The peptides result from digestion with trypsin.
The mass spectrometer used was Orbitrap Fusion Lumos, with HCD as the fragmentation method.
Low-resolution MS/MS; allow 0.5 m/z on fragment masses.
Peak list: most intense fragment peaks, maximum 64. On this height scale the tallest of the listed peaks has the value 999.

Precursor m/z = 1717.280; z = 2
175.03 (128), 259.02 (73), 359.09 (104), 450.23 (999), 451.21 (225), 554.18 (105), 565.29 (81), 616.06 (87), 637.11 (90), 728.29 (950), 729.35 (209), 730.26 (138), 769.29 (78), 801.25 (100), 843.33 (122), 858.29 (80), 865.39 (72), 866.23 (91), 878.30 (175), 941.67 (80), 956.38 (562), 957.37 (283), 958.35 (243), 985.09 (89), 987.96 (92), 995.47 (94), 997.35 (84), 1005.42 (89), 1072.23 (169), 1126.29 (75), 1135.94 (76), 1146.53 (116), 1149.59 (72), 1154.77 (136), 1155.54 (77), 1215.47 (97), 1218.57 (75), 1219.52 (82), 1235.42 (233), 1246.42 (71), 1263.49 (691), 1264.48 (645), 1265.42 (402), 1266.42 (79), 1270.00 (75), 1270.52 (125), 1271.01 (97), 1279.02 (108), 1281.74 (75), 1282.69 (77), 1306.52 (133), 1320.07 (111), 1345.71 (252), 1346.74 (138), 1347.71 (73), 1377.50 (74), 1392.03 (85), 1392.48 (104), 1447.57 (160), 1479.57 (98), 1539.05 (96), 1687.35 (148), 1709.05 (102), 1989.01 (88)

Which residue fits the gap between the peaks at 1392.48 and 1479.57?
The observed gap, 87.09, agrees with the residue mass of serine (S), 87.03.

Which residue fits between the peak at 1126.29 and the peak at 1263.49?
The residue matching the gap of 137.20 is histidine (H), residue mass 137.06.

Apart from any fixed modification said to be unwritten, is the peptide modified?
No modification to report.

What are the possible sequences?
SAAEMYGSVTEHPSPSPLLSSSFDLDYDFQR
Assignment confidence: near certain, 99%

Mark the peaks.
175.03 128 y1
259.02 73 n/a
359.09 104 b4
450.23 999 y3
451.21 225 y3 iso1
554.18 105 n/a
565.29 81 y4
616.06 87 n/a
637.11 90 n/a
728.29 950 y5
729.35 209 y5 iso1
730.26 138 n/a
769.29 78 a8
801.25 100 n/a
843.33 122 y6
858.29 80 n/a
865.39 72 n/a
866.23 91 n/a
878.30 175 b9-H2O
941.67 80 n/a
956.38 562 y7
957.37 283 y7 iso1
958.35 243 n/a
985.09 89 y17-H2O^2
987.96 92 n/a
995.47 94 n/a
997.35 84 b10
1005.42 89 n/a
1072.23 169 n/a
1126.29 75 b11
1135.94 76 n/a
1146.53 116 n/a
1149.59 72 n/a
1154.77 136 y20^2
1155.54 77 n/a
1215.47 97 n/a
1218.57 75 y9
1219.52 82 y21^2
1235.42 233 a12
1246.42 71 b12-NH3
1263.49 691 b12
1264.48 645 b12 iso1
1265.42 402 n/a
1266.42 79 n/a
1270.00 75 y22^2
1270.52 125 n/a
1271.01 97 n/a
1279.02 108 n/a
1281.74 75 n/a
1282.69 77 n/a
1306.52 133 n/a
1320.07 111 n/a
1345.71 252 n/a
1346.74 138 n/a
1347.71 73 n/a
1377.50 74 n/a
1392.03 85 n/a
1392.48 104 y11
1447.57 160 b14
1479.57 98 y12
1539.05 96 n/a
1687.35 148 n/a
1709.05 102 prec-NH3^2
1989.01 88 n/a